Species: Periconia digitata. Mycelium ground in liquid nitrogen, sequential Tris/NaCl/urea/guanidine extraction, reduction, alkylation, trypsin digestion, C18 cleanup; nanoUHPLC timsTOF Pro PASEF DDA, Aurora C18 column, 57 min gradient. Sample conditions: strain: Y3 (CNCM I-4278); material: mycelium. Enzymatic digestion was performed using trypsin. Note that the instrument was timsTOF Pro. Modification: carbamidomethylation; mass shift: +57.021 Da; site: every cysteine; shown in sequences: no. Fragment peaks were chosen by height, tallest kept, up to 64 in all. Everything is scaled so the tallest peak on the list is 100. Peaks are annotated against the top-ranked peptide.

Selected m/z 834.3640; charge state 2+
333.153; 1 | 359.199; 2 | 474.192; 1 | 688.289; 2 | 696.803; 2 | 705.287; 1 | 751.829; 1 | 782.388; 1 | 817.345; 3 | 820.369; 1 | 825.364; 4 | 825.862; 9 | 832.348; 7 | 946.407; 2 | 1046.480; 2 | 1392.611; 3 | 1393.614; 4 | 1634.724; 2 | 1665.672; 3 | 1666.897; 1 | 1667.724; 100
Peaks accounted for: 359.199 -> y3 +PSR; 832.348 -> y8; 1046.480 -> y10 +TL; 1392.611 -> y14; 696.803 -> y14++; 333.153 -> b3 +FQG; 688.289 -> y14-NH3++; 751.829 -> y15-H2O++; 474.192 -> b5-NH3; 825.364 -> prec-H2O++; 825.862 -> prec-NH3++; 1667.724 -> prec; 1393.614 -> y14 M+1
Leading candidate: FQGTGMTLGGDDEPSR
Reliability: 90%
Modified residues: none
Chemical formula: C68H106N20O27S
Precursor mass error: -7.3 ppm
Matched intensity: 91%
Backbone bonds with an ion: 5 of 15
Species: Periconia digitata
Observed mass: 1666.713 Da